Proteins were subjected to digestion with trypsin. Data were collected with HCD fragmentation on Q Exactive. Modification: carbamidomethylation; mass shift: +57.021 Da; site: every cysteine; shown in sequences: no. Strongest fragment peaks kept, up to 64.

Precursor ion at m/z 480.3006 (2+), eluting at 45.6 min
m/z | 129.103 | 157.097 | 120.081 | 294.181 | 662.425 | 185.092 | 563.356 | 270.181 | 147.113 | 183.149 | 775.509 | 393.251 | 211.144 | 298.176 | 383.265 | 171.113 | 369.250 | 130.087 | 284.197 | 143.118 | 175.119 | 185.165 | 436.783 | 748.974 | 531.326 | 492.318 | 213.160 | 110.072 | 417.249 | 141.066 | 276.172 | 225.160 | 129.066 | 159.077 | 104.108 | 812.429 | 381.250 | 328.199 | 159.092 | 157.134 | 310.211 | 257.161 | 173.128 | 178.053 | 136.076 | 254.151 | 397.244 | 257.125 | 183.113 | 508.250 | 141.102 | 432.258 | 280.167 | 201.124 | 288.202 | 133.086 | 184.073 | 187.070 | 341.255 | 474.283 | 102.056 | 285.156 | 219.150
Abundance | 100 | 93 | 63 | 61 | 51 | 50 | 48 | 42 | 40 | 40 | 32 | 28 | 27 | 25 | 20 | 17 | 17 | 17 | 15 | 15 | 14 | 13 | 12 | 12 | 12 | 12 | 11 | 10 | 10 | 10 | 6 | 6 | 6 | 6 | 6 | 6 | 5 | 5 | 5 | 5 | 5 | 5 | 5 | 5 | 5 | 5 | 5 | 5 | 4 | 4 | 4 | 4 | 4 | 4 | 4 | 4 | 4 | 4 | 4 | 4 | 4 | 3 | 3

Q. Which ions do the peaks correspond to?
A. y1 147.11, y2 294.18, y3 393.25, y4 492.32, y5 563.36, y6 662.43, y7 775.51, y8++ 436.78, b2 185.09, b3 298.18, b4 397.24, y1-H2O 129.10, y1-NH3 130.09, y2-H2O 276.17, b3-H2O 280.17, a2 157.10, a3 270.18, a4 369.25, int. VA-CO 143.12, int. VA 171.11, int. PL-CO 183.15, int. LV-CO 185.17, int. PL 211.14, int. LV 213.16, int. LVA 284.20, int. PLV 310.21, int. PLVA 381.25, int. LVAV 383.27, int. AVVF 417.25, F immonium 120.08

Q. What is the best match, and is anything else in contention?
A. SPLVAVVFK
Estimated confidence: very strong, 99%

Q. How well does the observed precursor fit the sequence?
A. The computed m/z is 480.2999; the error is therefore +1.6 ppm.

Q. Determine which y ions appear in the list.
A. y1, y2, y3, y4, y5, y6, y7 and y8.

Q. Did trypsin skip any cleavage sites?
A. No, none.